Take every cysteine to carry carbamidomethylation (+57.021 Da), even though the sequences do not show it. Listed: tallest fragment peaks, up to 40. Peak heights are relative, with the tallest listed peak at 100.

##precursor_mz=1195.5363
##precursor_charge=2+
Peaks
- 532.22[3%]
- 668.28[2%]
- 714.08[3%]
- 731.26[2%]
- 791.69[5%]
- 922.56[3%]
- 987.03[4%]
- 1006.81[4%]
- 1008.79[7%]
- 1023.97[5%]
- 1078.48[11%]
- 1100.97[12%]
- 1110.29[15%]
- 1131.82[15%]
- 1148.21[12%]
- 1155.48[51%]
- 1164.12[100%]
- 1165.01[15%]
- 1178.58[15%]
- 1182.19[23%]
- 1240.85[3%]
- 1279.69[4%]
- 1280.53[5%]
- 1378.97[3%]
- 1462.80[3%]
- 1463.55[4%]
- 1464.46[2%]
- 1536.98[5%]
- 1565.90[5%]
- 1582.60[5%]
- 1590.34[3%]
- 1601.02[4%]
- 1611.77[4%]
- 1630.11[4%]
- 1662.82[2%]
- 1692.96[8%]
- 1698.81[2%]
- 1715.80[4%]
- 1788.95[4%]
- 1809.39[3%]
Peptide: GDVFTCSVM(ox)HEALHNHYTQK (very low)
Measured neutral mass: 2389.058 Da
Fragment ions:
* 1100.97 = y18-H2O²⁺ or y18-NH3²⁺
* 1279.69 = b11
* 1463.55 = b13
* 1464.46 = b13 13C
* 1582.60 = b14-H2O
* 1692.96 = y14-H2O

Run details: The sample derives from Homo sapiens. Sample details: strain: MCF-7; material: cells; extract: immunoprecipitate, in-gel trypsin digest. Proteins were subjected to digestion with trypsin. The fragment scans are low resolution (about ±0.5 m/z).